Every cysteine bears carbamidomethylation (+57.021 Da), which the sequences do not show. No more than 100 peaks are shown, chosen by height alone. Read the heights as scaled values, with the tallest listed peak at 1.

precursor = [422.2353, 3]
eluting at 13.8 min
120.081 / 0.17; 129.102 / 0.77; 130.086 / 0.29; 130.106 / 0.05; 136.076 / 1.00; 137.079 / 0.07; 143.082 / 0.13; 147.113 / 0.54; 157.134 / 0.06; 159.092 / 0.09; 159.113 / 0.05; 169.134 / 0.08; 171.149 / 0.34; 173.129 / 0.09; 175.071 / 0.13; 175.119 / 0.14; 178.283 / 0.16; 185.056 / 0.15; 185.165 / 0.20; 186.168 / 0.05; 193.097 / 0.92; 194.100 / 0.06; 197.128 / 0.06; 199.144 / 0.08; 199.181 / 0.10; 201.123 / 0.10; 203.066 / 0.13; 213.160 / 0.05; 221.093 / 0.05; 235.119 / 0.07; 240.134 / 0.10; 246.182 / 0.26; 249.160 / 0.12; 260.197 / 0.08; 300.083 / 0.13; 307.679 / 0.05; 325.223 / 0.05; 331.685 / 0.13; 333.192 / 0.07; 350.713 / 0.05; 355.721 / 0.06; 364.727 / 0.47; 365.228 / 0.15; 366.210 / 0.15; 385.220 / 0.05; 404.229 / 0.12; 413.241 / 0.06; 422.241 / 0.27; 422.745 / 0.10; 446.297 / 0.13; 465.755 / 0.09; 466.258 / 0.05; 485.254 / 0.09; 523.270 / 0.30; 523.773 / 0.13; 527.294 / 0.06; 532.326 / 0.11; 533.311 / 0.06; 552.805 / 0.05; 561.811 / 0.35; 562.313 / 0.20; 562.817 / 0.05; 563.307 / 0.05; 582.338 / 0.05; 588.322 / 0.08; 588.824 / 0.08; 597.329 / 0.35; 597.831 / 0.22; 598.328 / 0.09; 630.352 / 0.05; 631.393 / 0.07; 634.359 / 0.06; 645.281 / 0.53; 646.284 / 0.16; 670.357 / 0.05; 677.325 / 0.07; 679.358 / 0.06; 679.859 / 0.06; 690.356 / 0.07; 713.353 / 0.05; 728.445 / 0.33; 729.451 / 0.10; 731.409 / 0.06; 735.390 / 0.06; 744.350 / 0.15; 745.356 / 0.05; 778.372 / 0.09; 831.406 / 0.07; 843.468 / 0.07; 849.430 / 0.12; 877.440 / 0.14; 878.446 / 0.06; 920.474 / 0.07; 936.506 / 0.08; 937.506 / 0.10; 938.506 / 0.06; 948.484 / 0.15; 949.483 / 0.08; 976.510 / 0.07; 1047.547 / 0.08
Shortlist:
1. AALRDYETVVK - 0.99
Modified residues: none
Formula: C56H93N15O18
Precursor mass error: +1.4 ppm
Share of listed intensity explained: 35%
Bonds covered: 8 of 10
Protein: Serine/threonine-protein phosphatase 5 (Ppp5c, Q60676)
Location: 114-124
Observed mass: 1263.684 Da
Order taken from the database: L3-D5
Fragment assignments: 147.11 y1 +K; 246.18 y2 +V; 173.13 y3²⁺ +V; 446.30 y4 +T; 561.81 y9²⁺; 597.33 y10²⁺ +A; 143.08 b2 +AA; 527.29 b5 +LRD; 690.36 b6 +Y; 129.10 y1-H2O; 130.09 y1-NH3; 552.81 y9-H2O²⁺; 588.32 y10-H2O²⁺; 385.22 int. LRD; 136.08 Imm-Y; 130.11 y1-H2O M+1; 137.08 Imm-Y M+1; 562.31 y9²⁺ M+1; 562.82 y9²⁺ M+2; 588.82 y10-H2O²⁺ M+1; 597.83 y10²⁺ M+1; 598.33 y10²⁺ M+2
Further peaks fit a co-eluting peptide: GYDSDPVKAWK (3+, m/z 422.54): 221.09 b2; 333.19 y2; 404.23 y3; 532.33 y4; 631.39 y5; 728.45 y6; 843.47 y7

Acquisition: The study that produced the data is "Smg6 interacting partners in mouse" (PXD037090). The sample was obtained from Mus musculus. Sample details: material: chromatoid body from testis; genotype: control (Smg6 floxed, Ngn3-Cre negative); extract: DDX4 immunoprecipitation (chromatoid body isolation). Proteolysis was carried out with trypsin. The measurements used LTQ Orbitrap Elite as the mass spectrometer and HCD for fragmentation.